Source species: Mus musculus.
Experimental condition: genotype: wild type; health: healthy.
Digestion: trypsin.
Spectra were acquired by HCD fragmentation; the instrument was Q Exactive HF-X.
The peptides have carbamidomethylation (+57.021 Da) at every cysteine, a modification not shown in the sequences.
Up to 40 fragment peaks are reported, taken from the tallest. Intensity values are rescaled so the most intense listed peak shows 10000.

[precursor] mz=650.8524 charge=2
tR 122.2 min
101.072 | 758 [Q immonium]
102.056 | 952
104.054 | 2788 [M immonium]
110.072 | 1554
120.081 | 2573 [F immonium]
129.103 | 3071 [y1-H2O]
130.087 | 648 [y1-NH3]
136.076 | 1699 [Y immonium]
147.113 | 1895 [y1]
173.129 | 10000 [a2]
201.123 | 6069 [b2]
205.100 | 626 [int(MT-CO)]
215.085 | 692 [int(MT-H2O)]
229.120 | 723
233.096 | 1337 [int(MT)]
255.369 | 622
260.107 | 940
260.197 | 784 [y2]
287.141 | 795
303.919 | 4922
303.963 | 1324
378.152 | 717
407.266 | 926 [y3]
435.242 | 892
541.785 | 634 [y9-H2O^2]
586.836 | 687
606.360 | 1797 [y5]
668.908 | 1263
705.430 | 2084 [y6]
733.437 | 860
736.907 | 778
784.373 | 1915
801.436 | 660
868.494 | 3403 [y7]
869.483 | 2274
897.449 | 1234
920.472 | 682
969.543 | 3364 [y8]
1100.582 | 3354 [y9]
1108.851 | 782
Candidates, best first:
#1 SIMTYVAQFLK (prob. 99%)
Elemental formula: C61H97N13O16S | Theoretical neutral mass: 1299.6897 Da | Error: +0.4 ppm | Cleavages seen: 8 of 10 | Protein: Nesprin-2 (Syne2, Q6ZWQ0) | Residues: 275-285 | Measured neutral mass: 1299.690 Da | Residues whose order the peaks leave open: S1-I2, A7-Q8